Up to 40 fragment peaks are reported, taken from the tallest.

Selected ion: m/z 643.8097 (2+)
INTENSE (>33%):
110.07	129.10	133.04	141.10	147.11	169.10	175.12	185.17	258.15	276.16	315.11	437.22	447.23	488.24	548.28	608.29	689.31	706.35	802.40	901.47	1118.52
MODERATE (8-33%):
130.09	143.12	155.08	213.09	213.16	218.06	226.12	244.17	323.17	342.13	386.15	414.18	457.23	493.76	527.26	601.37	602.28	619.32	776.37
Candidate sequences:
1. APGC[Carbamidomethyl]VLSNPDQ[Deamidated]K - near certain
Share of listed intensity explained: 72% | Bond coverage: 10 of 11 | From protein: Nuclear factor 1 C-type (NFIC, P08651) | Organism: Homo sapiens | Measured neutral mass: 1285.605 Da | Residues whose order the peaks leave open: P9-D10
Fragment assignments:
- 147.11: y1
- 276.16: y2
- 488.24: y4
- 602.28: y5
- 689.31: y6
- 802.40: y7
- 901.47: y8
- 1118.52: y10
- 608.29: y11++
- 169.10: b2
- 226.12: b3
- 386.15: b4
- 129.10: y1-H2O
- 130.09: y1-NH3
- 258.15: y2-H2O
- 141.10: a2
- 155.08: internal-PG
- 185.17: internal-VL-CO
- 213.09: internal-PD
- 213.16: internal-VL
- 218.06: internal-GC[Carbamidomethyl]
- 315.11: internal-PGC[Carbamidomethyl]
- 342.13: internal-PDQ[Deamidated]
- 414.18: internal-PGC[Carbamidomethyl]V
- 133.04: imm(C(cam))

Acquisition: The sample was prepared from Homo sapiens. Sample conditions: method: Q Exactive, LC-MS/MS. Protease: trypsin. Fragmented using HCD.